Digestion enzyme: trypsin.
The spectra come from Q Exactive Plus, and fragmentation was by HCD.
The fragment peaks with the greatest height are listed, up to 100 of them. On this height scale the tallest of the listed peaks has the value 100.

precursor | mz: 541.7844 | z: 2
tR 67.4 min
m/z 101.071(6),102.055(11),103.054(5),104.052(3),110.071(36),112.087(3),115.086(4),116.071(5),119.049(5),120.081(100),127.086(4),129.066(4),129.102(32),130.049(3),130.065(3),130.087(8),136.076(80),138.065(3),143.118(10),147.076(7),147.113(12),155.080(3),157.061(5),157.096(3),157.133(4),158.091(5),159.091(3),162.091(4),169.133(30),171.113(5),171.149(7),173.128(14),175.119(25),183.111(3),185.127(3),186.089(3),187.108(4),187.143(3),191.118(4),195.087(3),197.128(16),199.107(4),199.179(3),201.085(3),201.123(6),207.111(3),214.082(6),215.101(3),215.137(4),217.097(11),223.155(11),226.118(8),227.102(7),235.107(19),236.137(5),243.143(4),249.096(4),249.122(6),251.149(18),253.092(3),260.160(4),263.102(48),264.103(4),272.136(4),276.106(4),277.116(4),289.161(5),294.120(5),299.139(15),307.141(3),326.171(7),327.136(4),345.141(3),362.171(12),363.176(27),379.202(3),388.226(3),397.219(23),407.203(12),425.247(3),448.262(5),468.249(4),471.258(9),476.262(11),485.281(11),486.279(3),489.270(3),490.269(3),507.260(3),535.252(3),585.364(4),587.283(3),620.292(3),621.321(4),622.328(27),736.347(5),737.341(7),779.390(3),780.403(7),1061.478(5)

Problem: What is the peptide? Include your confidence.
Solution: FDVVPQHIQ
ID confidence: near certain

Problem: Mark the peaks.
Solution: [(120.081, "immonium F"), (263.102, "b2"), (110.071, "immonium H"), (363.176, "int PQH"), (622.328, "y5"), (397.219, "y3"), (235.107, "a2"), (362.171, "b3"), (476.262, "int PQHI"), (147.076, "y1"), (101.071, "immonium Q"), (260.160, "y2"), (129.066, "y1-18"), (468.249, "y8^2"), (130.049, "y1-17")]

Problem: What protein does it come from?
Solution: Elongation factor G, chloroplastic (CPEFG, Q9SI75), residues 763 to 771; the same sequence is also encoded elsewhere (other genes: 3).

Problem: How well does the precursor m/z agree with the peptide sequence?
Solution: The computed m/z is 541.7851; the error is therefore -1.3 ppm.